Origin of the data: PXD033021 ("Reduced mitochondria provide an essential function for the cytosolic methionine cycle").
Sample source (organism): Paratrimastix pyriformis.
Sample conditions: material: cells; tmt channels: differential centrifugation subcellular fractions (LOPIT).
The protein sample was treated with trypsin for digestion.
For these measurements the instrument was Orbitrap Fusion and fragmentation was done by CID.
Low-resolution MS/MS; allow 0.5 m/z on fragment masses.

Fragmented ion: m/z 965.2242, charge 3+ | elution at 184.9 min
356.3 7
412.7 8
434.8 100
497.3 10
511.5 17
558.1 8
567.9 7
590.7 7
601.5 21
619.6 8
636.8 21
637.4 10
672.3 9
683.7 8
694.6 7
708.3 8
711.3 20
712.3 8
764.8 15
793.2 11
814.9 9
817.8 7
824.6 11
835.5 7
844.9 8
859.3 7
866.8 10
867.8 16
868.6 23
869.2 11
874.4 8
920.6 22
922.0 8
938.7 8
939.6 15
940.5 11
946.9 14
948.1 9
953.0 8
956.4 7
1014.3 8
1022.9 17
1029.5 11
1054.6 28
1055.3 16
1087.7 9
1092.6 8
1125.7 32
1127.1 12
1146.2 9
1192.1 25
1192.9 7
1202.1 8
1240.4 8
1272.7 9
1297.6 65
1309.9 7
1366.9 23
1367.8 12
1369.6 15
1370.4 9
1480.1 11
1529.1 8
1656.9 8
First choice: (+229.16)-APVTLLDDFAAAIGALAADK(+229.16)PAPAR [99%]
Elemental formula: C126[13C]8H219N31[15N]2O37; Theoretical neutral mass: 2892.6479 Da; Taxon: Paratrimastix pyriformis; Measured neutral mass: 2892.651 Da
Marked peaks: [(868.6, "y6+"), (434.8, "y6++"), (1125.7, "y9+"), (1309.9, "y11+"), (1366.9, "y12+"), (1092.6, "y20++"), (1297.6, "y24++"), (497.3, "b3+"), (711.3, "b5+"), (356.3, "b5++"), (824.6, "b6+"), (939.6, "b7+"), (601.5, "b9++"), (1272.7, "b10+"), (764.8, "b13++"), (793.2, "b14++"), (1192.1, "b20++"), (920.6, "y17++ or b17++"), (1054.6, "y8+ or b8+"), (712.3, "b5+ 13C"), (940.5, "b7+ 13C"), (1367.8, "y12+ 13C")]